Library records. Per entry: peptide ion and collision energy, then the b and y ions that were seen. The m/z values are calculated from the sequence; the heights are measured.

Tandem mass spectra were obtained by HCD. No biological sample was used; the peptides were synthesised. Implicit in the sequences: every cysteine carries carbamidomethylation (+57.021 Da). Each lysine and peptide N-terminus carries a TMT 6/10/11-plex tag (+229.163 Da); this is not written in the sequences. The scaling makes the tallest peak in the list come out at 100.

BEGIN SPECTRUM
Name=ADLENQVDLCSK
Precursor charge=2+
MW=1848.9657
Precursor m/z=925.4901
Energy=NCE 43
#M/Z	int	ion
301.207	21	b1
376.276	17	y1
416.234	100	b2
463.308	15	y2
529.318	15	b3
623.338	9	y3
658.361	17	b4
736.422	10	y4
772.404	10	b5
851.449	5	y5
900.462	7	b6
950.518	2	y6
999.531	2	b7
1114.558	6	b8
END SPECTRUM

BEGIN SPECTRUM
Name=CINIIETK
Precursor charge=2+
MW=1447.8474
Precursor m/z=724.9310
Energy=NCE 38
#M/Z	int	ion
376.276	44	y1
390.201	100	b1
477.323	60	y2
503.285	37	b2
606.366	53	y3
617.328	91	b3
719.450	55	y4
730.412	57	b4
832.534	18	y5
843.496	35	b5
946.577	25	y6
972.539	23	b6
1059.661	12	y7
1073.586	7	b7
END SPECTRUM

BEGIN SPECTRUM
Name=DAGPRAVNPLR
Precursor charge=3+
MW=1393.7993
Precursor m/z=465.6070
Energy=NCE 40
#M/Z	int	ion
175.119	64	y1
193.132	2	y3^2
288.203	2	y2
345.197	29	b1
363.708	13	b5^2
385.256	17	y3
399.227	6	b6^2
416.234	12	b2
448.761	18	b7^2
461.783	2	y8^2
473.256	37	b3
490.293	4	y9^2
499.299	19	y4
505.783	100	b8^2
525.812	53	y10^2
554.309	17	b9^2
598.367	12	y5
610.851	7	b10^2
669.404	17	y6
1010.558	2	b8
END SPECTRUM

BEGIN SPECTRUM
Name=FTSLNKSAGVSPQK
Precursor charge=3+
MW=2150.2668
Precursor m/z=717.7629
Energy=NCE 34
#M/Z	int	ion
301.197	8	y3^2
376.276	42	y1
377.239	33	b1
478.286	17	b2
504.334	8	y2
565.318	17	b3
575.355	25	b6^2
601.387	100	y3
618.871	42	b7^2
654.390	50	b8^2
678.402	8	b4
680.422	17	y9^2
682.901	67	b9^2
688.419	83	y4
732.435	75	b10^2
737.443	25	y10^2
775.951	67	b11^2
787.488	8	y5
793.985	8	y11^2
837.501	17	y12^2
844.509	33	y6
888.025	33	y13^2
915.546	8	y7
1002.578	17	y8
END SPECTRUM

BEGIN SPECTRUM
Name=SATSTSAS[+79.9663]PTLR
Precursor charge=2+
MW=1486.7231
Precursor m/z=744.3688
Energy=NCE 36
#M/Z	int	ion
175.119	100	y1
288.203	16	y2
317.202	30	b1
388.239	24	b2
486.303	75	y4
489.287	18	b3
576.319	17	b4
677.367	32	b5
764.399	27	b6
835.436	14	b7
END SPECTRUM

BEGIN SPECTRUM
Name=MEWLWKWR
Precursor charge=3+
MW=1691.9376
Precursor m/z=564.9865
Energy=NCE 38
#M/Z	int	ion
175.119	73	y1
359.732	3	y3^2
361.211	33	b1
452.771	16	y4^2
490.253	69	b2
509.313	7	y5^2
602.353	62	y6^2
666.874	100	y7^2
676.333	50	b3
718.456	7	y3
759.920	32	b7^2
789.417	41	b4
904.535	9	y4
975.496	6	b5
1017.620	5	y5
1203.699	2	y6
1332.754	2	b6
END SPECTRUM

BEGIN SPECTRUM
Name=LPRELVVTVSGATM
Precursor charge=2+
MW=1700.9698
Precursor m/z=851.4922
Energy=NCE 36
#M/Z	int	ion
150.058	19	y1
251.106	50	y2
343.254	100	b1
518.839	25	b7^2
569.363	63	b8^2
618.898	33	b9^2
662.414	50	b10^2
690.924	79	b11^2
726.443	62	b12^2
776.967	13	b13^2
937.603	13	b6
1036.672	16	b7
1137.719	17	b8
1236.788	7	b9
1359.730	9	y13
1380.841	7	b11
END SPECTRUM

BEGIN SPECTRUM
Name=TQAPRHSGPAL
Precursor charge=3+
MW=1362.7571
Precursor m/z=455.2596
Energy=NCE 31
#M/Z	int	ion
132.102	7	y1
300.192	3	y3
392.237	3	b5^2
459.276	2	b2
460.767	6	b6^2
504.283	4	b7^2
530.314	1	b3
532.794	100	b8^2
581.320	4	b9^2
616.839	23	b10^2
END SPECTRUM

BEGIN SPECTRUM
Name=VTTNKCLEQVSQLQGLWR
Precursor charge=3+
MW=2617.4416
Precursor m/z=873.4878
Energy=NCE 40
#M/Z	int	ion
175.119	100	y1
329.239	64	b1
361.198	16	y2
430.286	24	b2
474.282	8	y3
501.821	15	b5^2
531.304	29	y4
581.836	34	b6^2
638.378	28	b7^2
645.377	14	b4
659.362	27	y5
702.900	75	b8^2
766.929	74	b9^2
772.446	25	y6
816.463	29	b10^2
859.979	18	b11^2
900.505	24	y7
924.008	21	b12^2
980.551	12	b13^2
987.537	68	y8
1044.565	17	y15^2
1086.605	39	y9
1145.612	21	y17^2
1214.664	46	y10
1222.672	22	b17^2
1343.707	32	y11
1456.791	19	y12
1616.821	21	y13
END SPECTRUM

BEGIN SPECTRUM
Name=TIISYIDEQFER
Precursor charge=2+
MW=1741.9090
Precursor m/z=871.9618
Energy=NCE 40
#M/Z	int	ion
175.119	80	y1
304.162	9	y2
331.218	100	b1
444.302	78	b2
451.230	11	y3
557.386	46	b3
579.289	34	y4
644.418	50	b4
708.331	96	y5
807.481	31	b5
823.358	11	y6
920.565	10	b6
936.442	8	y7
1035.592	25	b7
1099.505	9	y8
1164.635	8	b8
1186.537	22	y9
1292.694	3	b9
1299.622	16	y10
1412.706	10	y11
END SPECTRUM

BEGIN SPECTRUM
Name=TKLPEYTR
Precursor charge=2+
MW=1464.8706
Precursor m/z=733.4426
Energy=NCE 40
#M/Z	int	ion
175.119	100	y1
276.167	14	y2
331.218	19	b1
439.230	60	y3
514.331	52	b5^2
568.337	5	y7^2
595.863	24	b6^2
646.387	8	b7^2
665.325	45	y5
688.476	50	b2
778.409	16	y6
801.560	32	b3
1027.655	23	b5
1135.667	19	y7
1190.719	8	b6
END SPECTRUM

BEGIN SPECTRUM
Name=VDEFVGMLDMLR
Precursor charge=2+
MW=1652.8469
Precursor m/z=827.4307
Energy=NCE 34
#M/Z	int	ion
175.119	68	y1
288.203	14	y2
329.239	50	b1
419.243	100	y3
444.266	75	b2
573.308	34	b3
720.377	46	b4
819.445	51	b5
835.416	30	y7
876.466	36	b6
934.485	16	y8
1007.507	37	b7
1081.553	29	y9
1210.596	53	y10
1235.618	71	b9
1325.623	46	y11
END SPECTRUM